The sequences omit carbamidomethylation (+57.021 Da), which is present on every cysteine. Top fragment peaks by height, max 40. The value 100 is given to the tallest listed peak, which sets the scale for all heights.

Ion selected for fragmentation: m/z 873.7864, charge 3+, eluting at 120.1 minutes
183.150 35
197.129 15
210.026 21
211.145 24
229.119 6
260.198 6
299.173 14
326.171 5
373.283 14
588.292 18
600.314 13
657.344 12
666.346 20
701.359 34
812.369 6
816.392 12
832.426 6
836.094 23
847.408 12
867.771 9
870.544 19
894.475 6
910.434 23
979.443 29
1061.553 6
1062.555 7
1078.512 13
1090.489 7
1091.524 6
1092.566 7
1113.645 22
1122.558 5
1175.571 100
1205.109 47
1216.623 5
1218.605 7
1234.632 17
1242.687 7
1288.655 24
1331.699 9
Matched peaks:
1175.571 → y10+
1205.109 → y20++
183.150 → a2+
701.359 → y6+
979.443 → y8+
211.145 → b2+
1288.655 → y11+
836.094 → y21+++
666.346 → b11++
588.292 → y10++
197.129 → internal PV
600.314 → y5+
1078.512 → y9+
816.392 → y7+
657.344 → b11-H2O++
867.771 → precursor-H2O+++
1331.699 → b11+
Best candidate: LPPELFTEEFKLPVYDTPQAER
Match confidence: 90%
Also possible: none
Modified residues: none
Chemical formula: C122H183N27O37
Share of listed intensity explained: 65%
Bonds covered: 9 of 21

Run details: The proteins underwent trypsin digestion. Instrument | Q Exactive.